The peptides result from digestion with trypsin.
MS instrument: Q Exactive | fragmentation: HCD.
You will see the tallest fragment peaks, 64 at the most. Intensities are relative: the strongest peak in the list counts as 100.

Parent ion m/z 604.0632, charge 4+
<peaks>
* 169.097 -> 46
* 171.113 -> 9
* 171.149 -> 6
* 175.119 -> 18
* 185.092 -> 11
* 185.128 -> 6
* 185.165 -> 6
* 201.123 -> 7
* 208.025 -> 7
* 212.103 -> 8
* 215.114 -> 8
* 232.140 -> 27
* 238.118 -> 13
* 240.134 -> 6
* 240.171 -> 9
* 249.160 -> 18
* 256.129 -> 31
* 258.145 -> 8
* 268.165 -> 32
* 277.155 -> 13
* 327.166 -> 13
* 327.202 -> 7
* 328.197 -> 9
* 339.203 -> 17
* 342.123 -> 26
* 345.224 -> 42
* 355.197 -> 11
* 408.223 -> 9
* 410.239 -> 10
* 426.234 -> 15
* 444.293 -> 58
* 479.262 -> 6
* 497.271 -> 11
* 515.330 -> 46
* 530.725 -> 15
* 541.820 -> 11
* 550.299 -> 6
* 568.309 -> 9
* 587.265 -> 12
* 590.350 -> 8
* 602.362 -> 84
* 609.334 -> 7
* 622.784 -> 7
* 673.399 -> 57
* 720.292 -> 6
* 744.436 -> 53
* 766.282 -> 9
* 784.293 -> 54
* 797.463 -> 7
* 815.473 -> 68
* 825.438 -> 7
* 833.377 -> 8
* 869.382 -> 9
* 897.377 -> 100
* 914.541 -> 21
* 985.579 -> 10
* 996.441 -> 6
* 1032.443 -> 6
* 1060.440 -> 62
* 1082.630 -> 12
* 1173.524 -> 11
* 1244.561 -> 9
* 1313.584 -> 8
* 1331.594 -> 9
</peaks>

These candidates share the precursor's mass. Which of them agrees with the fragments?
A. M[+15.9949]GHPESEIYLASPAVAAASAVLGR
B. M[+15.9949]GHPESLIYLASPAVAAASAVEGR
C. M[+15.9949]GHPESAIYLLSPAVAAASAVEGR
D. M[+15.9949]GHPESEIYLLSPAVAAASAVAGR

Answer: A
How many b and y ions does each candidate match? 23 for A, 3 for B, 3 for C and 10 for D.

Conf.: almost certain, 99%
Explained peaks: 169.097 is internal PA, 171.113 is internal AV, 175.119 is y1, 185.092 is internal SP, 185.128 is internal LA, 215.114 is y2-NH3, 232.140 is y2, 238.118 is internal ASP-H2O, 240.134 is internal SAV-H2O, 249.160 is internal IY-CO, 256.129 is internal ASP, 258.145 is internal SAV, 268.165 is internal PAV, 277.155 is internal IY, 327.166 is internal ASPA, 328.197 is y3-NH3, 339.203 is internal PAVA, 342.123 is b3, 345.224 is y3, 355.197 is internal SPAV, 410.239 is internal PAVAA, 444.293 is y4, 515.330 is y5, 530.725 is b9^2, 541.820 is y12^2, 587.265 is b10^2, 602.362 is y6, 622.784 is b11^2, 673.399 is y7, 720.292 is b7-CH4SO, 744.436 is y8, 766.282 is b7-H2O, 784.293 is b7, 797.463 is y9-H2O, 815.473 is y9, 833.377 is b8-CH4SO, 869.382 is a8, 897.377 is b8, 914.541 is y10, 985.579 is y11, 996.441 is b9-CH4SO, 1032.443 is a9, 1060.440 is b9, 1082.630 is y12, 1173.524 is b10, 1244.561 is b11, 1313.584 is b12-H2O, 1331.594 is b12